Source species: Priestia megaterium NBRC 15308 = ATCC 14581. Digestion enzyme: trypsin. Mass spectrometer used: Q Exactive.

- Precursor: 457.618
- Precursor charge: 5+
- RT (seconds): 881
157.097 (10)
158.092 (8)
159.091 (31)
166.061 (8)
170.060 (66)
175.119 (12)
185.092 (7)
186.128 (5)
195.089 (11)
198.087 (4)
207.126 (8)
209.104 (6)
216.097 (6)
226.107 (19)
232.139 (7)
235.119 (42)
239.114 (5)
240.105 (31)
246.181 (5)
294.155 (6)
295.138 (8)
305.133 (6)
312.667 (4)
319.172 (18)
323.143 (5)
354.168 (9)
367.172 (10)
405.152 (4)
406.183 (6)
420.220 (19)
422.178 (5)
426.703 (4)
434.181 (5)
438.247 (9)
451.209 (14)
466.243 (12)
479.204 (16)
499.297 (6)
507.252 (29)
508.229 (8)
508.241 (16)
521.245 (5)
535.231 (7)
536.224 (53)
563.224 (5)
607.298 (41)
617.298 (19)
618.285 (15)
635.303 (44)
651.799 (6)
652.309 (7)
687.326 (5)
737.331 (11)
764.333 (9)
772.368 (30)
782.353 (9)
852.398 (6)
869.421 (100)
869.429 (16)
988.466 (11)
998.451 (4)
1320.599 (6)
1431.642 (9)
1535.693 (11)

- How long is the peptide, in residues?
  21 residues.

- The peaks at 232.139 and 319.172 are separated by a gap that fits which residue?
  Subtraction gives 87.033, which matches the residue mass of serine (S) (87.032).

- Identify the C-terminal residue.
  Arginine, written R.

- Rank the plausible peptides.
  {"WATHGVPSQENAHPHQSTSGR": 0.99}

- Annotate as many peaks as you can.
  157.10 is int(GV); 158.09 is y1-NH3; 159.09 is immonium W; 175.12 is y1; 185.09 is int(PS); 195.09 is int(HG); 198.09 is int(SQ-H2O); 207.13 is int(HP-CO); 209.10 is int(AH); 216.10 is int(SQ); 232.14 is y2; 235.12 is int(HP); 239.11 is int(TH); 294.16 is int(HGV); 319.17 is y3; 323.14 is int(NAH); 367.17 is int(ATHG); 420.22 is y4; 426.70 is y8-NH3++; 507.25 is y5; 617.30 is y6-H2O; 618.29 is y6-NH3; 635.30 is y6; 651.80 is y12-H2O++; 772.37 is y7; 852.40 is y8-NH3; 869.42 is y8; 988.47 is y9-H2O; 1320.60 is y12; 1431.64 is y13-NH3; 1535.69 is y14